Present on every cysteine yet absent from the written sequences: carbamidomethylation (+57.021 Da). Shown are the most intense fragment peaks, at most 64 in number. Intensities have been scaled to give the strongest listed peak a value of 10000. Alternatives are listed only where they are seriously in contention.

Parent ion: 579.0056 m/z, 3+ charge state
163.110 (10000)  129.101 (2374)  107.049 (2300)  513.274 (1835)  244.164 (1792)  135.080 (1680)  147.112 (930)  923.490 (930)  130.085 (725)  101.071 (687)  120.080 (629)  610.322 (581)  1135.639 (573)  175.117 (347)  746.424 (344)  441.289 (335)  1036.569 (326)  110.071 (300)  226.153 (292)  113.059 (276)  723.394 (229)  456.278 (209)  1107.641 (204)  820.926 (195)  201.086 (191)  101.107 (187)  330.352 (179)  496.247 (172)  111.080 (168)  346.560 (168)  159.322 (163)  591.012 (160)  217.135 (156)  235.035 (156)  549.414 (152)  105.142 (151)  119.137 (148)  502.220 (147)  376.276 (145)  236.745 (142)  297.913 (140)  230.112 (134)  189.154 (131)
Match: RLQDPLAELVKIDPK
Chance of being right: 99%
Monoisotopic mass: 1734.0040 Da | Backbone bonds with an ion: 7 of 14 | Source protein: Transcriptional accessory protein (SCO6743, Q9X7P9) | Location: 451-465 | Order not fixed by the main ion series: R1-D4, L6-E8, K11-D13
Ion assignments: 101.07 is imm Q; 101.11 is imm K; 129.10 is y1-H2O; 130.09 is y1-NH3; 147.11 is y1; 226.15 is y2-H2O; 244.16 is y2; 456.28 is internal-VKID; 496.25 is b4-NH3; 513.27 is b4; 610.32 is b5; 746.42 is b13²⁺; 923.49 is b8; 1036.57 is b9; 1107.64 is a10; 1135.64 is b10

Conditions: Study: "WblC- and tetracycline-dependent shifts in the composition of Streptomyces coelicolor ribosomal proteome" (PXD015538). The sample material stems from Streptomyces coelicolor A3(2). Sample details: strain: A3(2); material: 70S ribosome fraction; genotype: wblC deletion mutant; treatment: tetracycline; dose: 0.25 µg/ml; time: 2 h. Proteins were proteolysed with trypsin. Measured on Q Exactive (HCD).